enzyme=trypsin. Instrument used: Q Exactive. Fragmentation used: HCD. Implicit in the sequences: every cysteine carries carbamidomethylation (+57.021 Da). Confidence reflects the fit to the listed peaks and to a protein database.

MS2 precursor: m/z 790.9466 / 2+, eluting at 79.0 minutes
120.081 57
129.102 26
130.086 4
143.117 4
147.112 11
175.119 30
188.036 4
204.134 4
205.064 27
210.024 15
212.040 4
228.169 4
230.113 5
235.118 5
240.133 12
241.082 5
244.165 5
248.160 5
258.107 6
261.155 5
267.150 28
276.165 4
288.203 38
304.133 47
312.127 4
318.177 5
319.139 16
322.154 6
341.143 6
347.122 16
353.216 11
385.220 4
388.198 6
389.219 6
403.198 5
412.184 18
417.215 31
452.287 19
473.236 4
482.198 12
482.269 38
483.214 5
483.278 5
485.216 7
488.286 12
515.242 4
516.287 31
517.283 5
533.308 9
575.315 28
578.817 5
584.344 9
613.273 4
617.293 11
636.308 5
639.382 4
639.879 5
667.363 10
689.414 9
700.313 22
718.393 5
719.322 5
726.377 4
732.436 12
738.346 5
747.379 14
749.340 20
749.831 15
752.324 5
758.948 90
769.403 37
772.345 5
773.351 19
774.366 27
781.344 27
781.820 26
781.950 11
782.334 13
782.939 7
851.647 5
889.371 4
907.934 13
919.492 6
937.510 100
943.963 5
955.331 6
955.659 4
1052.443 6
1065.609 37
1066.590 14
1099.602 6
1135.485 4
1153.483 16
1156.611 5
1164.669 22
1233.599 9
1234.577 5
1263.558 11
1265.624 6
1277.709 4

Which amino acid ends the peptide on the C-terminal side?
Lysine, K.

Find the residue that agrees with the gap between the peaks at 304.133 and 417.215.
The separation is 113.082, consistent with leucine or isoleucine (L/I) at residue mass 113.084.

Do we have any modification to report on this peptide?
Yes. Modification(s): oxidation on M2.

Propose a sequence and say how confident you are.
- GM[Oxidation]VLVKPGSITPHTK | confident

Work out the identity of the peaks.
129.102 y1-H2O, 130.086 y1-NH3, 147.112 y1, 205.064 b2, 240.133 b3-CH4SO, 248.160 y2, 304.133 b3, 353.216 b4-CH4SO, 385.220 y3, 389.219 a4, 417.215 b4, 452.287 b5-CH4SO, 482.269 y4, 516.287 b5, 533.308 y10(2+), 639.382 y12(2+), 639.879 y12(2+) iso1, 667.363 b13(2+), 758.948 precursor-CH4SO(2+), 781.950 precursor-H2O(2+), 919.492 y9-H2O, 937.510 y9, 1065.609 y10, 1099.602 b11, 1164.669 y11

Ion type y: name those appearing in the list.
y1, y2, y3, y4, y9, y10, y11 and y12.

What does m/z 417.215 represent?
m/z 417.215 is identified as b4, representing the first 4 residues (GMVL), charge 1+.

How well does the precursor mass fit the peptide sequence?
+1.9 ppm, based on a calculated m/z of 790.9451.